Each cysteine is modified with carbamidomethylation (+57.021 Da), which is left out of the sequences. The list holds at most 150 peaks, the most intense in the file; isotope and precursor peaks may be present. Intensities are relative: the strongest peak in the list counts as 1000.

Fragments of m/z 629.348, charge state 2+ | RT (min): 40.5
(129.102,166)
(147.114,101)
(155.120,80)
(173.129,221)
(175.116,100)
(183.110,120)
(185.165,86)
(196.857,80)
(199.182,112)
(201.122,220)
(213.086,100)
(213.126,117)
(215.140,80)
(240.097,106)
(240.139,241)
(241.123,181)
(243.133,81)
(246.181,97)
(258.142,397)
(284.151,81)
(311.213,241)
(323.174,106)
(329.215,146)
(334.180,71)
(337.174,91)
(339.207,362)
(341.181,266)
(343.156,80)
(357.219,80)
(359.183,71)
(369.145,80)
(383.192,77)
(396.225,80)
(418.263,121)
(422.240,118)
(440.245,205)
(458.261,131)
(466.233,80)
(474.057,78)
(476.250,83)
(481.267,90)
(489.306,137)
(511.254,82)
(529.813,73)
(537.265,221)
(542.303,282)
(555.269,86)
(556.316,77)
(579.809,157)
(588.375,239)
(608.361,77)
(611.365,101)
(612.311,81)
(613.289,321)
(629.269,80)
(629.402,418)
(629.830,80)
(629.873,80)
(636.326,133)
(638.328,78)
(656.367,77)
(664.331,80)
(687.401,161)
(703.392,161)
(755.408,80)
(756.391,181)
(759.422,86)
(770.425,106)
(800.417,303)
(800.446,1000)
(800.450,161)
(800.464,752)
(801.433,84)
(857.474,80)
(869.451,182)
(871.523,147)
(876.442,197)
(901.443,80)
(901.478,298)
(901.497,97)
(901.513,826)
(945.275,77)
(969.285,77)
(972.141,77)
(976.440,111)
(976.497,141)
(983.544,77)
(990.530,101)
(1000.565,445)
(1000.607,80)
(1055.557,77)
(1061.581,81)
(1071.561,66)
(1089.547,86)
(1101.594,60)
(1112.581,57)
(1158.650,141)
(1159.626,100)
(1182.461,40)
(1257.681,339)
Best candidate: VGTVTPDVATAVK
Conf.: very high
Monoisotopic mass: 1256.6976 Da
Cleavages seen: 11 of 12
Observed mass: 1256.681 Da
Order not shown by the fragments: T10-A11
Fragment matches:
129.102: a2
147.114: y1
246.181: y2
258.142: b3
339.207: b4-H2O
357.219: b4
383.192: int. PDVA
418.263: y4
440.245: b5-H2O
458.261: b5
489.306: y5
542.303: y11-H2O(2+)
588.375: y6
703.392: y7
800.450: y8
901.497: y9
983.544: y10-NH3
1000.565: y10
1101.594: y11
1158.650: y12

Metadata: Protein digestion was performed with trypsin. Source instrument: Orbitrap Fusion.